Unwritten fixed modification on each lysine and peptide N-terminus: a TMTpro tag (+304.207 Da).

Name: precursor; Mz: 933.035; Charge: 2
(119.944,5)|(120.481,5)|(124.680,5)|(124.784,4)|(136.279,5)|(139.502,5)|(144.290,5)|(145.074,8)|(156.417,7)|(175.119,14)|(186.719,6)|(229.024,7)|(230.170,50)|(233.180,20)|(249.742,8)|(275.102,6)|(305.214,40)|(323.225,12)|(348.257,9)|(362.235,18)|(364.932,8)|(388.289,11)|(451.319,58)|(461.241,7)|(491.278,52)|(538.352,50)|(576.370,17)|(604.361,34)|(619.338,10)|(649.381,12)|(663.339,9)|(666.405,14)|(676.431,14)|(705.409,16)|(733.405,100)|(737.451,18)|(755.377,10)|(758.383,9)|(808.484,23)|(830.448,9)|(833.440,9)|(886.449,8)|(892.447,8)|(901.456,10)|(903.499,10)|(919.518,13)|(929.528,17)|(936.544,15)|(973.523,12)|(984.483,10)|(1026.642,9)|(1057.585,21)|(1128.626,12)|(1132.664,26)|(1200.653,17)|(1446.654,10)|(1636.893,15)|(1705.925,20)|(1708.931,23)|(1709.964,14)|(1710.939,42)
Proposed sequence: GELEPVQAAQSK 99%
Modified residues: only the fixed ones
Theoretical neutral mass: 1864.0551 Da
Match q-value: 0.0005
From protein: Eukaryotic translation initiation factor 3 subunit G (Eif3g, Q9Z1D1)
Residues: 198-209
Organism: Mus musculus
Termini: one end was not made by the enzyme
Residues whose order the peaks leave open: P5-V6
Ion assignments: 451.319 y1 +K, 538.352 y2 +S, 666.405 y3 +Q, 737.451 y4 +A, 808.484 y5 +A, 936.544 y6 +Q, 1132.664 y8 +PV, 362.235 b1 +G, 491.278 b2 +E, 604.361 b3 +L, 733.405 b4 +E, 929.528 b6 +PV, 1057.585 b7 +Q, 1128.626 b8 +A, 649.381 y3-NH3, 919.518 y6-NH3, 576.370 a3, 705.409 a4, 305.214 cleaved tag

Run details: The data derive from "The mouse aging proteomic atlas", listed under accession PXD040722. Sample organism: Mus musculus. Conditions of this sample: strain: C57BL/6J; genotype: wild type; mixed in run: ages 6, 15, 24 and 30 months. The enzyme used for digestion was trypsin. Acquisition was done on Orbitrap Fusion Lumos.